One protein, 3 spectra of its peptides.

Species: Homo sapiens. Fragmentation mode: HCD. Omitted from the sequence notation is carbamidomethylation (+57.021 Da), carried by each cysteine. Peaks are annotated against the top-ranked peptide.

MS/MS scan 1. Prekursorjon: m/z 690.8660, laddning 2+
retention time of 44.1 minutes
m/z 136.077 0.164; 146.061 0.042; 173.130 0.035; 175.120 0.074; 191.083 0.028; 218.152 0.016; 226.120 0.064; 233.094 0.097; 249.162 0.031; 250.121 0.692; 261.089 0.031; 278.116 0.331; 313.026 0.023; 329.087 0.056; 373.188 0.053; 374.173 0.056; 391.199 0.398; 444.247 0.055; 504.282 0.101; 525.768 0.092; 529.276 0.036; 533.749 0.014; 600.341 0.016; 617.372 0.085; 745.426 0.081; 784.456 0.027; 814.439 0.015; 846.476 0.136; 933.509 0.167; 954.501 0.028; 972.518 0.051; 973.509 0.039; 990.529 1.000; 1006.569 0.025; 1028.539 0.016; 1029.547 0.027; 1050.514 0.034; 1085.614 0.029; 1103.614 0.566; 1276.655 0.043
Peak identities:
- imm. Y, 136.077
- y1, 175.120
- a2, 250.121
- b2-NH3, 261.089
- b2, 278.116
- b3-H2O, 373.188
- b3-NH3, 374.173
- b3, 391.199
- y4, 504.282
- y5-NH3, 600.341
- y5, 617.372
- y6, 745.426
- y7, 846.476
- y8, 933.509
- b9-H2O, 972.518
- b9-NH3, 973.509
- b9, 990.529
- y10, 1103.614
Peptide candidates:
1) NYLGSTQLLSER - 0.99

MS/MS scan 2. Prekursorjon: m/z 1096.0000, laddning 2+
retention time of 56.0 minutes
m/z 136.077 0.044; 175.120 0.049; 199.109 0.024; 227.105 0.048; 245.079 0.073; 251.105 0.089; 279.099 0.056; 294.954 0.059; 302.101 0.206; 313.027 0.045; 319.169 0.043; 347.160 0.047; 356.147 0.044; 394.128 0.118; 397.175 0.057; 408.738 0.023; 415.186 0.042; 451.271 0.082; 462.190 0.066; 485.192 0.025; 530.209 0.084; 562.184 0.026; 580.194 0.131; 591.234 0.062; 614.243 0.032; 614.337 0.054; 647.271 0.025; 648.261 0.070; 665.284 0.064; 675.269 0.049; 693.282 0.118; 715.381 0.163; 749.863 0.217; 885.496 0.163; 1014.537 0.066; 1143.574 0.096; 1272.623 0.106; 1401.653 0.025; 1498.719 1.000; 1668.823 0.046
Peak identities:
- imm. Y, 136.077
- y1, 175.120
- int PE-CO, 199.109
- int PE, 227.105
- int DE, 245.079
- a2, 251.105
- b2, 279.099
- int DEG, 302.101
- int PEE, 356.147
- b3, 394.128
- int DEGL, 415.186
- y3, 451.271
- int PEEE, 485.192
- b5-H2O, 562.184
- b5, 580.194
- y4, 614.337
- a6, 665.284
- b6-H2O, 675.269
- b6, 693.282
- y5, 715.381
- y12^2+, 749.863
- y7, 885.496
- y8, 1014.537
- y9, 1143.574
- y10, 1272.623
- y11, 1401.653
- y12, 1498.719
- y14, 1668.823
Peptide candidates:
1) DYDEGLPEEEEGITYYIR - 0.99

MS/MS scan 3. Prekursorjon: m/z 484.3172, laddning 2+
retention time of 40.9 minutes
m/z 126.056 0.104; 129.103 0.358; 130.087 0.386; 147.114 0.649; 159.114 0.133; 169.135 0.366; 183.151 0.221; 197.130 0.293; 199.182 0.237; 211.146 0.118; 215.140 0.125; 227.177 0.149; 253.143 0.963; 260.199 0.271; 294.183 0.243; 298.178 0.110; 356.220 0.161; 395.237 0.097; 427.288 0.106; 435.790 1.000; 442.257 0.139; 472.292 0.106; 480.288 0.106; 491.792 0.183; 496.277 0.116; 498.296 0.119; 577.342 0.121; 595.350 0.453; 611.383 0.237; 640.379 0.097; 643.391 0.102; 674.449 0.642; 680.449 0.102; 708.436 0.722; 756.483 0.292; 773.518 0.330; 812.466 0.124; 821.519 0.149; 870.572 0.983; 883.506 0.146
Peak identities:
- y1-H2O, 129.103
- y1-NH3, 130.087
- y1, 147.114
- int PV-CO, 169.135
- int PV, 197.130
- int LI-CO, 199.182
- int LI, 227.177
- y2, 260.199
- b3, 294.183
- int PVT, 298.178
- y8^2+, 435.790
- b5, 496.277
- int PVTTV, 498.296
- b6-H2O, 577.342
- b6, 595.350
- int PVTTVL, 611.383
- y6, 674.449
- b7, 708.436
- y7, 773.518
- b8, 821.519
- y8, 870.572
Peptide candidates:
1) PPVTTVLIK - 0.99

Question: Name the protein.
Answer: Amyloid-beta A4 precursor protein-binding family A member 2 (APBA2, Q99767).

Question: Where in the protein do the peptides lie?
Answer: DYDEGLPEEEEGITYYIR (85-102), NYLGSTQLLSER (375-386), PPVTTVLIK (655-663).

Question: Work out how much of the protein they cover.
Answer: 39 of 749 amino acid residues (5%).